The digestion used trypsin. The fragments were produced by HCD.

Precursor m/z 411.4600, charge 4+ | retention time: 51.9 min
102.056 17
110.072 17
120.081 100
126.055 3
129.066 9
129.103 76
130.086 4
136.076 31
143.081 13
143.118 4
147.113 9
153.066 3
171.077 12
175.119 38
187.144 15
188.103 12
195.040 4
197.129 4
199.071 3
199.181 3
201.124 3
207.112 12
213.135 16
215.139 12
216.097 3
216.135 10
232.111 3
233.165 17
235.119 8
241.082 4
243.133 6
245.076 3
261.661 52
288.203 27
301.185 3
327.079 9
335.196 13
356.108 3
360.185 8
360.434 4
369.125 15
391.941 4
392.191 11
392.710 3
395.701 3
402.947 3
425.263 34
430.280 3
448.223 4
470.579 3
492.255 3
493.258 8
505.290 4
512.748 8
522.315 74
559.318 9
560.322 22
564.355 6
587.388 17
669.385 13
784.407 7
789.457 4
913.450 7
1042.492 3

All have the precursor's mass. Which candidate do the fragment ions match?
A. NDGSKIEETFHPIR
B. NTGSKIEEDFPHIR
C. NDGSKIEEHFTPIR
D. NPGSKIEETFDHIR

B

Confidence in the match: 99%
Peaks accounted for:
m/z 102.06: E immonium
m/z 110.07: H immonium
m/z 120.08: F immonium
m/z 175.12: y1
m/z 188.10: a2
m/z 199.07: b2-NH3
m/z 213.14: y3++
m/z 215.14: internal IE-CO
m/z 216.10: b2
m/z 216.14: internal SK
m/z 235.12: internal PH
m/z 243.13: internal IE
m/z 245.08: internal ED
m/z 261.66: y4++
m/z 288.20: y2
m/z 335.20: y5++
m/z 392.71: y6++
m/z 425.26: y3
m/z 448.22: y7-H2O++
m/z 505.29: y4-NH3
m/z 512.75: y8-H2O++
m/z 522.32: y4
m/z 669.39: y5
m/z 784.41: y6
m/z 913.45: y7
m/z 1042.49: y8